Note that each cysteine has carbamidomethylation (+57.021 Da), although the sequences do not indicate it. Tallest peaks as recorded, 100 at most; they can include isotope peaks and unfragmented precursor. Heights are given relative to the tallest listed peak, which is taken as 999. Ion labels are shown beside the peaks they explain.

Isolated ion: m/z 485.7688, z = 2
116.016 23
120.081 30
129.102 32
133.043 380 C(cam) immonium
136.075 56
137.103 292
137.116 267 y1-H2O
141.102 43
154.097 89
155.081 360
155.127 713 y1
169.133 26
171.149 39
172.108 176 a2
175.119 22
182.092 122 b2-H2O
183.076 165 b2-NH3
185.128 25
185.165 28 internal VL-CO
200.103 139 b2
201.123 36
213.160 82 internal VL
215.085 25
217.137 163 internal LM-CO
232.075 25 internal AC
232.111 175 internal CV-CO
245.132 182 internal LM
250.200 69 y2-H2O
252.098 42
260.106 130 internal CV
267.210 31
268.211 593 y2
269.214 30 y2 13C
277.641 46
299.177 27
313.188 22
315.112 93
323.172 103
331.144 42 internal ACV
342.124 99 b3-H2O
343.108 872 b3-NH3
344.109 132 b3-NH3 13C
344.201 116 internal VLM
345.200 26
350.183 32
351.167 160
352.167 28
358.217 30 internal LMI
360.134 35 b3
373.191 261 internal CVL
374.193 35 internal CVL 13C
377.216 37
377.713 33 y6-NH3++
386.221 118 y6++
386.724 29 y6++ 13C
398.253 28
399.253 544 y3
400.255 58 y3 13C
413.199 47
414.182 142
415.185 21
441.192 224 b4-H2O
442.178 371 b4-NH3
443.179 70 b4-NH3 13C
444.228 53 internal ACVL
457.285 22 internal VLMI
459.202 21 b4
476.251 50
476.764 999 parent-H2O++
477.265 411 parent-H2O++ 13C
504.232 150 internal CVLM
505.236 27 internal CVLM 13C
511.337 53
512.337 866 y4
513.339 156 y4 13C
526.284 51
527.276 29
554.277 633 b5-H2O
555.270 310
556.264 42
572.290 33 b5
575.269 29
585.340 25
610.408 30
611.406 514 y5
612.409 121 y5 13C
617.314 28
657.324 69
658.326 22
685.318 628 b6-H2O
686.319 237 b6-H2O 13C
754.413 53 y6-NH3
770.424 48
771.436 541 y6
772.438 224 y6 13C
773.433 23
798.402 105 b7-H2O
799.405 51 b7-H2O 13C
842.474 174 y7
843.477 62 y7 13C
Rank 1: QACVLMIK[Label:13C(6)15N(2)] - 99%
Mods: a heavy SILAC label on K8; Theoretical neutral mass: 969.5231 Da; Bonds covered: 7 of 7; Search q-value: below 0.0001; Source protein: Myosin-9 (MYH9, P35579); Position in protein: 738-745; Protein's organism: Homo sapiens; Residues the ladder does not order: none

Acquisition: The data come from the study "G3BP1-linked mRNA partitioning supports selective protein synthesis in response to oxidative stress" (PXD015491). The sample was taken from Homo sapiens. Experimental condition: strain: PC-3; material: cells; extract: streptavidin pull-down of APEX-biotinylated proteins; silac mix: light empty-vector APEX control and heavy APEX-G3BP1. The peptides come from proteins digested with trypsin. Data were collected with HCD fragmentation on Orbitrap Fusion Lumos.